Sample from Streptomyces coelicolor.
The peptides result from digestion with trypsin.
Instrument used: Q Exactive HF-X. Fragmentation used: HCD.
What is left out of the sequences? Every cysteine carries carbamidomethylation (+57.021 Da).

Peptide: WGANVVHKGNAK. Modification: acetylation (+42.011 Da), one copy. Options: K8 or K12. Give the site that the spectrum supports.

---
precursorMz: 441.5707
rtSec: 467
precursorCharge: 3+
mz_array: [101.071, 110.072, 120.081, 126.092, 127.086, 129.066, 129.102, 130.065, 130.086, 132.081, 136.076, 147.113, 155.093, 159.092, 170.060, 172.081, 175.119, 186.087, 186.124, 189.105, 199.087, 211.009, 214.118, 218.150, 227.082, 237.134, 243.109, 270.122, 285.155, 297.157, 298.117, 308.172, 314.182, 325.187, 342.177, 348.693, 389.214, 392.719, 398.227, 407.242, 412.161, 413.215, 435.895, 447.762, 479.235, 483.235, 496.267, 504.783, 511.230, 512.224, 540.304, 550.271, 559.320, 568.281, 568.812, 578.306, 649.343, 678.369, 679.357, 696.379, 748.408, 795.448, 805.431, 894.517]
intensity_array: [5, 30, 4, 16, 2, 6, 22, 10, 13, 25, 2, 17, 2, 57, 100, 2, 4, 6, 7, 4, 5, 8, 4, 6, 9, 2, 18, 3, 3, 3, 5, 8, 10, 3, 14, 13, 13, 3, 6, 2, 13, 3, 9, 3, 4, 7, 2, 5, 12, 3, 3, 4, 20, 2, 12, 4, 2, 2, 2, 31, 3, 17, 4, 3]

WGANVVHK[Acetyl]GNAK, with K8 as the site. ion(s): y1 at 147.113, y2 at 218.150 and y4 at 389.214 | fits: K8 | does not fit: K12.

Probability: 99%
Ions assigned: 101.071 (GA-CO internal), 110.072 (imm. H), 126.092 (imm. K(ac)-NH3), 129.066 (GA internal), 129.102 (y1-H2O), 130.086 (y1-NH3), 147.113 (y1), 159.092 (imm. W), 186.087 (AN internal), 186.124 (NV-CO internal), 214.118 (NV internal), 218.150 (y2), 237.134 (VH internal), 243.109 (GAN internal), 285.155 (ANV internal), 308.172 (HK[Acetyl] internal), 314.182 (y3-H2O), 342.177 (K[Acetyl]GN internal), 348.693 (y6²⁺), 389.214 (y4), 398.227 (y7²⁺), 407.242 (VHK[Acetyl] internal), 412.161 (b4-NH3), 413.215 (K[Acetyl]GNA internal), 435.895 (p-NH3³⁺), 447.762 (y8²⁺), 479.235 (HK[Acetyl]GN internal), 504.783 (y9²⁺), 511.230 (b5-NH3), 540.304 (y10²⁺), 559.320 (y5), 568.812 (y11²⁺), 679.357 (y6-NH3), 696.379 (y6), 795.448 (y7), 894.517 (y8)